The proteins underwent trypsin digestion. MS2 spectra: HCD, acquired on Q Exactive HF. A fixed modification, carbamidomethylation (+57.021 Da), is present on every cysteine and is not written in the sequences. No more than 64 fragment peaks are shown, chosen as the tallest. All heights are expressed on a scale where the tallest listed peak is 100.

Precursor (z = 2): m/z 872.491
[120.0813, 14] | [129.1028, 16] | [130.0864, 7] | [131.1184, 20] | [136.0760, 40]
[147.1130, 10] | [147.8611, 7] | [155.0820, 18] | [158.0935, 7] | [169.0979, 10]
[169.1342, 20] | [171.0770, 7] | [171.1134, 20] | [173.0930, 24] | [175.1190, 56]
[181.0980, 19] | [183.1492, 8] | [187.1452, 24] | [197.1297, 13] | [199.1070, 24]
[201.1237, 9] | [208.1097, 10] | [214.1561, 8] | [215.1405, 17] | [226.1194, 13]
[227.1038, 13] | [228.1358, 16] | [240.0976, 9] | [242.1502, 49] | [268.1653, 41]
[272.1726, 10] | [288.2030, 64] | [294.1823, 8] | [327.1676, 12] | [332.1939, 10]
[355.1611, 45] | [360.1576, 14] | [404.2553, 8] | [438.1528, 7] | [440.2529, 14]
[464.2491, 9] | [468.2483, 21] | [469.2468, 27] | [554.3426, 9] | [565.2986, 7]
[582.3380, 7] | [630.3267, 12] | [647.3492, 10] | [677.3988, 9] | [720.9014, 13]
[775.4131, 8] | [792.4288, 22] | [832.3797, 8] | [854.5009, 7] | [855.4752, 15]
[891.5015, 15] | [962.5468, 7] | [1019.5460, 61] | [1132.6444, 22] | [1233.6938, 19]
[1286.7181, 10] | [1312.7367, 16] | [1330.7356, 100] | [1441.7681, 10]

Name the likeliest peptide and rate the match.
- ATIQPTIGAVQVTTSTR - 99%

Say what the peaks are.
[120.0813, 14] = ? | [129.1028, 16] = ? | [130.0864, 7] = ? | [131.1184, 20] = ? | [136.0760, 40] = ?
[147.1130, 10] = ? | [147.8611, 7] = ? | [155.0820, 18] = b2-H2O | [158.0935, 7] = y1-NH3 | [169.0979, 10] = ?
[169.1342, 20] = ? | [171.0770, 7] = ? | [171.1134, 20] = ? | [173.0930, 24] = b2 | [175.1190, 56] = y1
[181.0980, 19] = ? | [183.1492, 8] = ? | [187.1452, 24] = ? | [197.1297, 13] = ? | [199.1070, 24] = ?
[201.1237, 9] = ? | [208.1097, 10] = ? | [214.1561, 8] = ? | [215.1405, 17] = ? | [226.1194, 13] = ?
[227.1038, 13] = ? | [228.1358, 16] = internal GAV | [240.0976, 9] = ? | [242.1502, 49] = internal IGA | [268.1653, 41] = b3-H2O
[272.1726, 10] = ? | [288.2030, 64] = ? | [294.1823, 8] = ? | [327.1676, 12] = internal QPT | [332.1939, 10] = ?
[355.1611, 45] = ? | [360.1576, 14] = ? | [404.2553, 8] = ? | [438.1528, 7] = ? | [440.2529, 14] = internal TIQP
[464.2491, 9] = y4 | [468.2483, 21] = ? | [469.2468, 27] = ? | [554.3426, 9] = ? | [565.2986, 7] = y5
[582.3380, 7] = ? | [630.3267, 12] = ? | [647.3492, 10] = y6-NH3 | [677.3988, 9] = ? | [720.9014, 13] = y14-H2O++
[775.4131, 8] = y7-NH3 | [792.4288, 22] = y7 | [832.3797, 8] = ? | [854.5009, 7] = ? | [855.4752, 15] = ?
[891.5015, 15] = y8 | [962.5468, 7] = y9 | [1019.5460, 61] = y10 | [1132.6444, 22] = y11 | [1233.6938, 19] = y12
[1286.7181, 10] = ? | [1312.7367, 16] = y13-H2O | [1330.7356, 100] = y13 | [1441.7681, 10] = y14-NH3